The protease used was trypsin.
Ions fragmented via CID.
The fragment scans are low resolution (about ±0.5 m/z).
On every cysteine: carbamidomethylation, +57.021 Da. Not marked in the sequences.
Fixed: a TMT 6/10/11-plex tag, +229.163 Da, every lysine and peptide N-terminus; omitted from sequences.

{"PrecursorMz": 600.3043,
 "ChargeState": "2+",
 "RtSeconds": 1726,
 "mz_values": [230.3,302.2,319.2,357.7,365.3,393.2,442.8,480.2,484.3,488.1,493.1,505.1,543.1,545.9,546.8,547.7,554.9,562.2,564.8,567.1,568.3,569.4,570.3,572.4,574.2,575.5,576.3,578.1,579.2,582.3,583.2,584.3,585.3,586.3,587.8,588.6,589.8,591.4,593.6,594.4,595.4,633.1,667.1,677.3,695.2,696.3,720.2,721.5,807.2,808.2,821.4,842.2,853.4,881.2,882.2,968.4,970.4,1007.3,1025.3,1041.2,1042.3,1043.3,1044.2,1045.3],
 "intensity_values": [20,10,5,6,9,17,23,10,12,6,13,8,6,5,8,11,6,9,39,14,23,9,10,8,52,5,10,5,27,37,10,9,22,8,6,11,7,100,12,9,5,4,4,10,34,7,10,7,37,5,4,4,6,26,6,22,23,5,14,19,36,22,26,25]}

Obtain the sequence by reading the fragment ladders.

The precursor at m/z 600.3043 with charge 2+ has a neutral mass of 1198.594 Da.

In the y series, reading runs from the C-terminus and begins at water plus a proton (19.018):
y ion 319.2: +300.2 = tentatively H + Y, or N + W, order unknown
y ion 505.1: +185.9 = W
y ion 633.1: +128.0 = Q
y ion 720.2: +87.1 = S
y ion 807.2: +87.0 = S
The gap from the last y ion to the whole peptide (MH+) is 392.4, which corresponds to Y with the terminal +229.16

For the b series, read from the N-terminus and start from a proton (1.007):
b1 393.2: +392.2 = Y with the terminal +229.16
b2 480.2: +87.0 = S
b3 567.1: +86.9 = S
b4 695.2: +128.1 = Q
b5 881.2: +186.0 = W
b6 968.4: +87.2 = S
b7 1025.3: +56.9 = G
Delta (MH+ - H2O - last b): 156.3 = R

The matched peptide is YSSQWSGR, calculated mass 1198.593 Da.

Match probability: 99%
Interpreted peaks:
ion	m/z
y3	319.2
b1	393.2
b2	480.2
y4-NH3	488.1
y4	505.1
b3	567.1
precursor-H2O^2	591.4
y5	633.1
a4	667.1
b4	695.2
b4 13C	696.3
y6	720.2
y7	807.2
y7 13C	808.2
b5	881.2
b5 13C	882.2
b6	968.4
b7-H2O	1007.3
b7	1025.3